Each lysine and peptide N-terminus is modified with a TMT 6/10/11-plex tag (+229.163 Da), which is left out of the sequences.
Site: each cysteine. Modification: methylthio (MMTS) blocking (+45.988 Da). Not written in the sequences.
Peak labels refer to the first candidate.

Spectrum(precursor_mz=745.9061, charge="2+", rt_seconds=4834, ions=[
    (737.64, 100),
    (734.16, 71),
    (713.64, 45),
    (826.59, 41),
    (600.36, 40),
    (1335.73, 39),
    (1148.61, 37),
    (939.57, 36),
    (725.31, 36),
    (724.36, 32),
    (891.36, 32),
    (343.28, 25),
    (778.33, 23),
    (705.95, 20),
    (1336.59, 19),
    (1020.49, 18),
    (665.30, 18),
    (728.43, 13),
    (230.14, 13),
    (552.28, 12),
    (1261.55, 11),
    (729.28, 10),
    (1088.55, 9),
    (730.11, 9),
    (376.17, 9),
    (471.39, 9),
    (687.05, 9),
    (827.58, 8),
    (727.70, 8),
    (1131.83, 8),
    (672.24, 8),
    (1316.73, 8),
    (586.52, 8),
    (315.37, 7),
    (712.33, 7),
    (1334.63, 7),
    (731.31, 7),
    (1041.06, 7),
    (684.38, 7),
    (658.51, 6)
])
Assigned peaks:
m/z 315.37: a1
m/z 343.28: b1
m/z 471.39: b2
m/z 552.28: y4
m/z 600.36: b3
m/z 665.30: y5
m/z 713.64: b4
m/z 778.33: y6
m/z 826.59: b5
m/z 827.58: b5 M+1
m/z 891.36: y7
m/z 939.57: b6
m/z 1020.49: y8
m/z 1088.55: b7
m/z 1148.61: y9
m/z 1316.73: b9
Peptide: LQELLLCNNR (99%)
Formula: C60[13C]4H112N17[15N]O18S2; Precursor error: +1.9 ppm; Protein: Geranylgeranyl transferase type-2 subunit alpha (RABGGTA, Q92696); Location: 510-519; Neutral mass: 1489.798 Da; Residues the ladder does not order: none

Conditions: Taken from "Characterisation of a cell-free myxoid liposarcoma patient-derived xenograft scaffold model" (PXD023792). The biological source of the sample is Homo sapiens. Conditions of this sample: material: decellularised tumour scaffold; clinical group: myxoid liposarcoma. The digestion used trypsin. Peptides were fragmented with CID and the spectra were recorded on Orbitrap Fusion. Low-resolution MS/MS; allow 0.5 m/z on fragment masses.